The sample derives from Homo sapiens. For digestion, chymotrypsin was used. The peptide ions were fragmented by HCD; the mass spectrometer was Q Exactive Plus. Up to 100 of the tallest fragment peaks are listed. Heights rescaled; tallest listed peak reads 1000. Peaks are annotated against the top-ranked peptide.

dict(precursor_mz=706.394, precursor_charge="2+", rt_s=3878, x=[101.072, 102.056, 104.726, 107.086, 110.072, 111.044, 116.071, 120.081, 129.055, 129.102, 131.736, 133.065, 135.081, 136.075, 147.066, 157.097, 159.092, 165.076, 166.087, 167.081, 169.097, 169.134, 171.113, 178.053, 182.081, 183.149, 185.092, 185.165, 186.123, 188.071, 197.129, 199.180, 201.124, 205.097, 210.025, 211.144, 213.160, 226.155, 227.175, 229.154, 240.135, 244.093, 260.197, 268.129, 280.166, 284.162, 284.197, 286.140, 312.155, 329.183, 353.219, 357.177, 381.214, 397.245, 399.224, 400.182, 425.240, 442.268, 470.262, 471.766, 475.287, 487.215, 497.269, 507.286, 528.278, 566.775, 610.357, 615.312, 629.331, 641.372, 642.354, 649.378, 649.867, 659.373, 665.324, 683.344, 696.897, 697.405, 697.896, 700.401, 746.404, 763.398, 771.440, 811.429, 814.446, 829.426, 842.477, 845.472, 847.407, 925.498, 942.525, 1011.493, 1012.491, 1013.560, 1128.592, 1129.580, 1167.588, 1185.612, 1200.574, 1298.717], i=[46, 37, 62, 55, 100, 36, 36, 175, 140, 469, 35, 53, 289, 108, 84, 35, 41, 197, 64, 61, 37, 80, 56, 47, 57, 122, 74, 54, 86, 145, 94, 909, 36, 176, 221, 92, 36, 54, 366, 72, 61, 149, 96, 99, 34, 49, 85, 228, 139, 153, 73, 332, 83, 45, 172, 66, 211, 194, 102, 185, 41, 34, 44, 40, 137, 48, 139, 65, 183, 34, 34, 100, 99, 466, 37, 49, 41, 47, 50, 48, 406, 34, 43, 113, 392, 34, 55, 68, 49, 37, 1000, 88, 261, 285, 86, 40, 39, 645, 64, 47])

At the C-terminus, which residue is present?
L/I, leucine or isoleucine.

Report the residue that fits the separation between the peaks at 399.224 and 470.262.
The interval measures 71.038 and matches alanine (A), residue mass 71.037.

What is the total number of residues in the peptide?
Residues: 14.

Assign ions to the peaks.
{"260.197": "y2+ +KL", "475.287": "y4+ +SQ", "659.373": "y6+ +PS", "746.404": "y7+ +S", "845.472": "y8+ +V", "942.525": "y9+ +P", "471.766": "y9++", "1013.560": "y10+ +A", "507.286": "y10++", "1128.592": "y11+ +D", "1185.612": "y12+ +G", "227.175": "b2+ +LL", "284.197": "b3+ +G", "399.224": "b4+ +D", "470.262": "b5+ +A", "925.498": "y9-NH3+", "381.214": "b4-H2O+", "199.180": "a2+", "442.268": "a5+", "157.097": "int. SP-CO", "167.081": "int. SP-H2O", "169.097": "int. AP", "169.134": "int. PV-CO", "171.113": "int. LG", "185.092": "int. SP", "197.129": "int. PV", "244.093": "int. GDA", "284.162": "int. PVS", "286.140": "int. LGD", "357.177": "int. LGDA", "400.182": "int. PSSQ", "528.278": "int. PSSQK", "101.072": "imm(Q)"}

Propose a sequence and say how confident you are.
LLGDAPVSPSSQKL
Match probability: 99%
Also possible: none

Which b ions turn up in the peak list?
b2, b3, b4 and b5.

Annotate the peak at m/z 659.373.
m/z 659.373 is due to y6+, that is, the last 6 residues (PSSQKL), charge 1+.

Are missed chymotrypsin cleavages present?
Yes, 2; the enzyme did not cut after L1 and L2.